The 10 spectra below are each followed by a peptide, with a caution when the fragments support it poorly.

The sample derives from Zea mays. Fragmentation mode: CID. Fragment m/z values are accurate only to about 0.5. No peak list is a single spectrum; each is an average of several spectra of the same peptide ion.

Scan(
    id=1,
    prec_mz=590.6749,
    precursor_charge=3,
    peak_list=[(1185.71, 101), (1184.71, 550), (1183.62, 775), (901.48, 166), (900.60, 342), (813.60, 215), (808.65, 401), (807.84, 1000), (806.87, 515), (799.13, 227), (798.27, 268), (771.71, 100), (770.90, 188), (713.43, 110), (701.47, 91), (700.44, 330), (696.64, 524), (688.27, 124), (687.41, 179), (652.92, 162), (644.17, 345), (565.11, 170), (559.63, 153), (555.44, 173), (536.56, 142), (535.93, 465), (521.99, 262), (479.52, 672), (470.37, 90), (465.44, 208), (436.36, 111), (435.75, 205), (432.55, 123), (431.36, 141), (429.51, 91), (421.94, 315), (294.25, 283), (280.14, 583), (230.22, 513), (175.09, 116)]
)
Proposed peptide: [TMT6plex]-K[TMT6plex]PWSLSFSFGR
Assignment confidence: almost certain
PTMs: a TMT 6/10/11-plex tag on the N-terminus and a TMT 6/10/11-plex tag on K1
Fragment ions: [(175.09, "y1"), (700.44, "y6"), (813.60, "y7"), (900.60, "y8"), (1183.62, "y10"), (294.25, "b1²⁺"), (435.75, "b3²⁺"), (479.52, "b4²⁺"), (535.93, "b5²⁺"), (652.92, "b7²⁺"), (696.64, "b8²⁺"), (644.17, "b7-H2O²⁺"), (687.41, "b8-H2O²⁺"), (559.63, "a1"), (701.47, "y6 M+1"), (901.48, "y8 M+1"), (1184.71, "y10 M+1")]

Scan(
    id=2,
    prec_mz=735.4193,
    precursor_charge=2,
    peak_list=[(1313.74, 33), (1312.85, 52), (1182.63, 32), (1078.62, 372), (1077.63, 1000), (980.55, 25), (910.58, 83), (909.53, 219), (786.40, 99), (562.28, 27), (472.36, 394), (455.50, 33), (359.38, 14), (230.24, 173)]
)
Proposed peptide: [TMT6plex]-YPAPGAPDLALR
Assignment confidence: almost certain
PTMs: a TMT 6/10/11-plex tag on the N-terminus
Fragment ions: [(359.38, "y3"), (472.36, "y4"), (909.53, "y9"), (1077.63, "y11"), (786.40, "b6"), (1182.63, "b10"), (910.58, "y9 M+1"), (1078.62, "y11 M+1")]

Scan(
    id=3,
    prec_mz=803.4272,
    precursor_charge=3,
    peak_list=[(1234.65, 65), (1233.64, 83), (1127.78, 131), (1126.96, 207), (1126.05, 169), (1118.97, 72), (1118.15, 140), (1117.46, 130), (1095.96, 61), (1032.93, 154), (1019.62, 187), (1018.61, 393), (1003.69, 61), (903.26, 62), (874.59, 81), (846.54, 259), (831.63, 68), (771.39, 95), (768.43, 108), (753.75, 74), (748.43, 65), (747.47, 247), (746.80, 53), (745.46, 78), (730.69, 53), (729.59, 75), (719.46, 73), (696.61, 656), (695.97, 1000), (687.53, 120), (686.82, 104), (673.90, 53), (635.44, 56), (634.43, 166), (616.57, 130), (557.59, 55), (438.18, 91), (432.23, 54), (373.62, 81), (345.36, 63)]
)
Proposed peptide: [TMT6plex]-DSTTIVGDGTTQEEVNK[TMT6plex]R
Assignment confidence: almost certain
PTMs: a TMT 6/10/11-plex tag on the N-terminus and a TMT 6/10/11-plex tag on K17
Fragment ions: [(745.46, "y4"), (373.62, "y4²⁺"), (874.59, "y5"), (1003.69, "y6"), (695.97, "y10²⁺"), (753.75, "y11²⁺"), (831.63, "y13²⁺"), (1032.93, "y17²⁺"), (345.36, "b1"), (432.23, "b2"), (634.43, "b4"), (747.47, "b5"), (846.54, "b6"), (1018.61, "b8"), (1117.46, "b17²⁺"), (729.59, "b5-H2O"), (719.46, "a5"), (635.44, "b4 M+1"), (748.43, "b5 M+1"), (1019.62, "b8 M+1")]

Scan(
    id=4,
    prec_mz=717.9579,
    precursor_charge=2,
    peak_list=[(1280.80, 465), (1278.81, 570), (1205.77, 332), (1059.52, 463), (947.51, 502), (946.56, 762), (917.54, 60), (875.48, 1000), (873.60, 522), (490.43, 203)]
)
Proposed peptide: [TMT6plex]-AYVALQALK[TMT6plex]
Assignment confidence: highly likely
PTMs: a TMT 6/10/11-plex tag on the N-terminus and a TMT 6/10/11-plex tag on K9
Fragment ions: [(875.48, "b6"), (946.56, "b7"), (1059.52, "b8"), (947.51, "b7 M+1")]

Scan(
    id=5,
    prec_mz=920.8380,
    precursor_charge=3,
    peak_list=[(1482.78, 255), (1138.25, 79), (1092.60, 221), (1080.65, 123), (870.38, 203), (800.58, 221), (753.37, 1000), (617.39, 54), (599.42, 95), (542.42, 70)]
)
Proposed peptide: [TMT6plex]-ALQEAGLPASSIDWLLLHQANQR
Assignment confidence: about even
Fragment ions: [(753.37, "y6"), (1092.60, "y9"), (617.39, "y16³⁺"), (542.42, "b3"), (1080.65, "b9"), (1482.78, "b13"), (599.42, "y5-NH3")]

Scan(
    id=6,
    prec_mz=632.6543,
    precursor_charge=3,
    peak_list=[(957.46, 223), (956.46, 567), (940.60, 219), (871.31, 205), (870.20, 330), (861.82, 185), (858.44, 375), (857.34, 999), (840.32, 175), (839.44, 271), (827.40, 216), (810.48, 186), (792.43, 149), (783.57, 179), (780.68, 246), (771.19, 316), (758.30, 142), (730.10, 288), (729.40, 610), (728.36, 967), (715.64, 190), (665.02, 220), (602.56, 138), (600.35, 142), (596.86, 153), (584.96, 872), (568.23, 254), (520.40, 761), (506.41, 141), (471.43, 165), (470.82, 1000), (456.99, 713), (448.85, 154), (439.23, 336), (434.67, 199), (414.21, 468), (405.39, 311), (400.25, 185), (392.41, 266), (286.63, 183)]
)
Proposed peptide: [TMT6plex]-RGEGPTLVEC[Carbamidomethyl]ETYR
Assignment confidence: almost certain
PTMs: a TMT 6/10/11-plex tag on the N-terminus and carbamidomethylation on C10
Fragment ions: [(439.23, "y3"), (568.23, "y4"), (728.36, "y5"), (857.34, "y6"), (956.46, "y7"), (286.63, "b3²⁺"), (827.40, "b6"), (414.21, "b6²⁺"), (940.60, "b7"), (470.82, "b7²⁺"), (520.40, "b8²⁺"), (584.96, "b9²⁺"), (665.02, "b10²⁺"), (861.82, "b13²⁺"), (839.44, "y6-H2O"), (810.48, "b6-NH3"), (858.44, "y6 M+1"), (957.46, "y7 M+1")]

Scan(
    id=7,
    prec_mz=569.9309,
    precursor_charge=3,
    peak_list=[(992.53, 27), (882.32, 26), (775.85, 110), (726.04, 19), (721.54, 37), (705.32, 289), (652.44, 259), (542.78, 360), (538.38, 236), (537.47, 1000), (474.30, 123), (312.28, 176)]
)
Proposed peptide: [TMT6plex]-AGFEAGM[Oxidation]M[Oxidation]DPQHR
Assignment confidence: highly likely
PTMs: a TMT 6/10/11-plex tag on the N-terminus, oxidation on M7 and oxidation on M8
Fragment ions: [(312.28, "y2"), (537.47, "y4"), (652.44, "y5"), (705.32, "b5"), (538.38, "y4 M+1")]

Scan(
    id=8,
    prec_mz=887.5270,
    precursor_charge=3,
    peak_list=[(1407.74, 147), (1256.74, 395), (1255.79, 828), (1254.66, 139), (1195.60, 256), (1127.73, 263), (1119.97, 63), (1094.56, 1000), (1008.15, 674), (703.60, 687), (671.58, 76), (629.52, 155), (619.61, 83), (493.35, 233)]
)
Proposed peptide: [TMT6plex]-K[TMT6plex]DLIGAAQPITPVM[Oxidation]LDFK[TMT6plex]
Assignment confidence: highly likely
PTMs: a TMT 6/10/11-plex tag on the N-terminus, a TMT 6/10/11-plex tag on K1, oxidation on M14 and a TMT 6/10/11-plex tag on K18
Fragment ions: [(1094.56, "y7"), (1195.60, "y8"), (703.60, "y10²⁺"), (493.35, "b5²⁺"), (1127.73, "b7"), (1255.79, "b8"), (619.61, "b8-H2O²⁺"), (1256.74, "b8 M+1")]

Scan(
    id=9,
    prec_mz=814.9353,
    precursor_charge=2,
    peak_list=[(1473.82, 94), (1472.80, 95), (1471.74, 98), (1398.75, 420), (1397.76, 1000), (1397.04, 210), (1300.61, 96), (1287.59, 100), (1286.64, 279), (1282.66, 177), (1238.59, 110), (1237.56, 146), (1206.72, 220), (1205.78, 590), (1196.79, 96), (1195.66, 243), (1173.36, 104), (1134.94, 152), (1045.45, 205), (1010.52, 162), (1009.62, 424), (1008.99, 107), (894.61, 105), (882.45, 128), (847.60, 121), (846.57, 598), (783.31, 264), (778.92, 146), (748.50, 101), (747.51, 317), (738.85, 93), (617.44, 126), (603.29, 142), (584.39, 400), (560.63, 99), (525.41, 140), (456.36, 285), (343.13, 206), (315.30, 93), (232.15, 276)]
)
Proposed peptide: [TMT6plex]-LLQYVYWSN[Deamidated]GR
Assignment confidence: almost certain
PTMs: a TMT 6/10/11-plex tag on the N-terminus and deamidation on N9
Fragment ions: [(232.15, "y2"), (783.31, "y6"), (882.45, "y7"), (1045.45, "y8"), (1286.64, "y10"), (343.13, "b1"), (456.36, "b2"), (584.39, "b3"), (747.51, "b4"), (846.57, "b5"), (1009.62, "b6"), (1195.66, "b7"), (1282.66, "b8"), (1397.76, "b9"), (603.29, "y5-NH3"), (315.30, "a1"), (748.50, "b4 M+1"), (847.60, "b5 M+1"), (1010.52, "b6 M+1"), (1196.79, "b7 M+1"), (1287.59, "y10 M+1"), (1398.75, "b9 M+1")]

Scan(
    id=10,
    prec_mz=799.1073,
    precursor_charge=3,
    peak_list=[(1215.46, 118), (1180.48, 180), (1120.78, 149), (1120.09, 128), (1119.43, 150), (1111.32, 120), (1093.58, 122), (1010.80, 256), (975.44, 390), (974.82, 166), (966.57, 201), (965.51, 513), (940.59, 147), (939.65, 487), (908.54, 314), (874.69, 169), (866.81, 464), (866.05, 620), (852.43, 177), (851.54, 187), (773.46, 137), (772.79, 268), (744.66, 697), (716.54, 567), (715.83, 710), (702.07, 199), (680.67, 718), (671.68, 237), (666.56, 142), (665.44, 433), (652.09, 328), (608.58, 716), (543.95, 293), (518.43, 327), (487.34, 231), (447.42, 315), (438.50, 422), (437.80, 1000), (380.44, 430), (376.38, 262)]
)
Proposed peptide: [TMT6plex]-GK[TMT6plex]DDVIESGAGGGEFAAK[TMT6plex]
Assignment confidence: almost certain
PTMs: a TMT 6/10/11-plex tag on the N-terminus, a TMT 6/10/11-plex tag on K2 and a TMT 6/10/11-plex tag on K18
Fragment ions: [(376.38, "y1"), (447.42, "y2"), (518.43, "y3"), (665.44, "y4"), (851.54, "y6"), (908.54, "y7"), (965.51, "y8"), (1093.58, "y10"), (380.44, "b3²⁺"), (874.69, "b4"), (437.80, "b4²⁺"), (487.34, "b5²⁺"), (543.95, "b6²⁺"), (608.58, "b7²⁺"), (652.09, "b8²⁺"), (680.67, "b9²⁺"), (715.83, "b10²⁺"), (744.66, "b11²⁺"), (772.79, "b12²⁺"), (866.05, "b14²⁺"), (939.65, "b15²⁺"), (975.44, "b16²⁺"), (1010.80, "b17²⁺"), (666.56, "y4 M+1"), (966.57, "y8 M+1")]